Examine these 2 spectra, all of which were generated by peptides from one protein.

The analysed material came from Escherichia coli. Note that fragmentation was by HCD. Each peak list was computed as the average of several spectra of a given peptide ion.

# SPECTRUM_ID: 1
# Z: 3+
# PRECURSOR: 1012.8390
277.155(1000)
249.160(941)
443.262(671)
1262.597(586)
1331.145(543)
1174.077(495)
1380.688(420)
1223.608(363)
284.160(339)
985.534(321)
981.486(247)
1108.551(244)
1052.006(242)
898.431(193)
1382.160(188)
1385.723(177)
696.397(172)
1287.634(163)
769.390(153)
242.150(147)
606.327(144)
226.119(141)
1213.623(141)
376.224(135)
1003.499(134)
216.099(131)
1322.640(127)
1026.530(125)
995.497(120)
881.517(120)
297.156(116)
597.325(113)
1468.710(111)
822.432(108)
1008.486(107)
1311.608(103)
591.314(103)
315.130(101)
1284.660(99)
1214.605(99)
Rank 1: YLVSQVMLSEEDRFEALKEYYPQAK, high, 99%
Identified fragments:
  216.099 int. SQ
  226.119 int. PQ
  249.160 a(2)
  277.155 b(2)
  297.156 int. PQA
  376.224 b(3)
  443.262 y(4)
  591.314 b(5)
  606.327 y(5)
  769.390 y(6)
  898.431 y(7)
  1008.486 y(16) 2+
  1026.530 y(8)
  1052.006 y(17) 2+
  1108.551 y(18) 2+
  1174.077 y(19) 2+
  1214.605 y(20)-H2O 2+
  1223.608 y(20) 2+
  1262.597 b(11)-NH3
  1287.634 y(21) 2+
  1331.145 y(22) 2+
  1380.688 y(23) 2+

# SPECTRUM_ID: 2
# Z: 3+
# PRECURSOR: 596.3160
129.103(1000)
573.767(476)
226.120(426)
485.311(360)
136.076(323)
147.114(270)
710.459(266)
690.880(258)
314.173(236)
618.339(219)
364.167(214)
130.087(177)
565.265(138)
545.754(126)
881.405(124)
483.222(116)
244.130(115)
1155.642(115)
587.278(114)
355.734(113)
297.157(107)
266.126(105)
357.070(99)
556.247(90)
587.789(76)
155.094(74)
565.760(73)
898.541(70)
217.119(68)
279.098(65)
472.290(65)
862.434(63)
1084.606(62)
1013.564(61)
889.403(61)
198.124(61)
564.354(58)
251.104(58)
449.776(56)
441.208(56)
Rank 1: YDKPQAADSTPKPQLK, high, 99%
Identified fragments:
  129.103 y(1)-H2O
  130.087 y(1)-NH3
  136.076 imm. Y
  147.114 y(1)
  251.104 a(2)
  279.098 b(2)
  297.157 int. PQA
  355.734 y(6) 2+
  449.776 y(8) 2+
  483.222 int. PQAAD
  485.311 y(4)
  564.354 int. PKPQL
  690.880 y(13) 2+
  710.459 y(6)
  889.403 b(8)
  898.541 y(8)
  1013.564 y(9)
  1084.606 y(10)
  1155.642 y(11)

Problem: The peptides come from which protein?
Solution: Malate:quinone oxidoreductase (mqo, P33940).

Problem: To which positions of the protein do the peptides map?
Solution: YLVSQVMLSEEDRFEALKEYYPQAK (385-409), YDKPQAADSTPKPQLK (520-535).

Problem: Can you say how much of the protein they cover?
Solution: Residues covered: 41; residues in the protein: 548; coverage: 7%.